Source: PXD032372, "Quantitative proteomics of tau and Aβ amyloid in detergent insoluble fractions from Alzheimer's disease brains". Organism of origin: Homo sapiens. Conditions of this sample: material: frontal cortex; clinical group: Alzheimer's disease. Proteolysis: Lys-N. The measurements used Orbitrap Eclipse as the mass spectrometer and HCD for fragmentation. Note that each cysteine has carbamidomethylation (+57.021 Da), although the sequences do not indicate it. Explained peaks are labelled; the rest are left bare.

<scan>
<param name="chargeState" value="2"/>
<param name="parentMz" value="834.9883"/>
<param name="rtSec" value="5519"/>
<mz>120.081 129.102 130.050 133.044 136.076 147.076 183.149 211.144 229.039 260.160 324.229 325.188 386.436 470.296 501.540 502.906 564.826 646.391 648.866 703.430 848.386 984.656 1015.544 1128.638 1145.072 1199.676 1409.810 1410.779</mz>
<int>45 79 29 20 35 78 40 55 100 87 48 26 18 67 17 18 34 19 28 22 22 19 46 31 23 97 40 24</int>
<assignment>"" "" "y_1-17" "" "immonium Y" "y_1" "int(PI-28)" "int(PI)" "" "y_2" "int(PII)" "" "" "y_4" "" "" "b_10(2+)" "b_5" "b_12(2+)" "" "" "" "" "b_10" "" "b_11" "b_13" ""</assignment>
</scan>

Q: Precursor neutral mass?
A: 1667.962 Da, which is the difference m/z − 1.00728 multiplied by 2.

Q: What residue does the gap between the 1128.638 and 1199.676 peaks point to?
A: The difference is 71.038, which corresponds to alanine (A), residue mass 71.037.

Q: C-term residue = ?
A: The residue is glutamine (Q).

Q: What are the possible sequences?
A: KLQLYGPTNIAPIIQ
Certainty: high
Could also be: none close

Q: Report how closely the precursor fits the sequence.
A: +0.6 ppm, based on a calculated m/z of 834.9878.

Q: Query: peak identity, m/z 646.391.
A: Ion b_5 is the peak at m/z 646.391: the first 5 residues (KLQLY), charge 1+.

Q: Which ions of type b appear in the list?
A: b5, b10, b11, b12 and b13.

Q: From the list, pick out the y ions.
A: y1, y2 and y4.